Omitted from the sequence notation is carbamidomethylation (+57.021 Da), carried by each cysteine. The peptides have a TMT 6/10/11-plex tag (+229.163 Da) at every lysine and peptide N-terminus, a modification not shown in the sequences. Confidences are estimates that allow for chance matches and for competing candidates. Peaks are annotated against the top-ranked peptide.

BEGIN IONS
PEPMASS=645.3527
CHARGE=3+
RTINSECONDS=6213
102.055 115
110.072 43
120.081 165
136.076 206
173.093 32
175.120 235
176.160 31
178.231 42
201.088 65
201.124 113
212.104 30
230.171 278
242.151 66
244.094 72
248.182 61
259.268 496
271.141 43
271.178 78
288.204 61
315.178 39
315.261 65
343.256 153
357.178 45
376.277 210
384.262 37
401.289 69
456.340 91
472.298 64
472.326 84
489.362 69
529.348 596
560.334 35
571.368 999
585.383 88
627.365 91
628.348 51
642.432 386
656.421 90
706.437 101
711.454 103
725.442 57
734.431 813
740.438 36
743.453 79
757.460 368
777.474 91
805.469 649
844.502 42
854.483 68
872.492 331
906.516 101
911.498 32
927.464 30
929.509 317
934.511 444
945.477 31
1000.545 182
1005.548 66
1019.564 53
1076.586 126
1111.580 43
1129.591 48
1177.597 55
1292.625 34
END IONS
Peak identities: 175.12 y1 +R; 288.20 y2 +L; 401.29 y3 +L; 472.33 y4 +A; 529.35 y5 +G; 642.43 y6 +I; 757.46 y7 +N(deam); 872.49 y8 +D; 929.51 y9 +G; 1000.55 y10 +A; 1129.59 y11 +E; 343.26 b1 +L; 456.34 b2 +L; 571.37 b3 +D; 734.43 b4 +Y; 805.47 b5 +A; 934.51 b6 +E; 1005.55 b7 +A; 1177.60 b9 +GD; 1292.63 b10 +N(deam); 271.18 y2-NH3; 384.26 y3-NH3; 740.44 y7-NH3; 854.48 y8-H2O; 911.50 y9-H2O; 1111.58 y11-H2O; 315.26 a1; 706.44 a4; 777.47 a5; 906.52 a6; 173.09 internal AE-CO; 201.09 internal AE; 242.15 internal IGA; 244.09 internal AGD; 357.18 internal N(deam)IGA; 102.06 imm E; 136.08 imm Y; 230.17 cleaved tag
Peptide: LLDYAEAGDN(deam)IGALLR, probability 99%
Modified residues: deamidation on N10
Formula: C83[13C]4H141N20[15N]O28
Monoisotopic mass: 1933.0359 Da
Mass error: +0.2 ppm
Backbone bonds with an ion: 15 of 15
Source protein: Elongation factor Tu (tuf, P33166)
Position in protein: 267-282
Protein's organism: Bacillus subtilis
Residues the ladder does not order: none

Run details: The sample originates from Bacillus subtilis PY79. Sample conditions: strain: PY79; material: mature spores; extract: high pH reversed-phase peptide fraction; fraction: 4. The proteins underwent trypsin digestion. Measured on Orbitrap Fusion.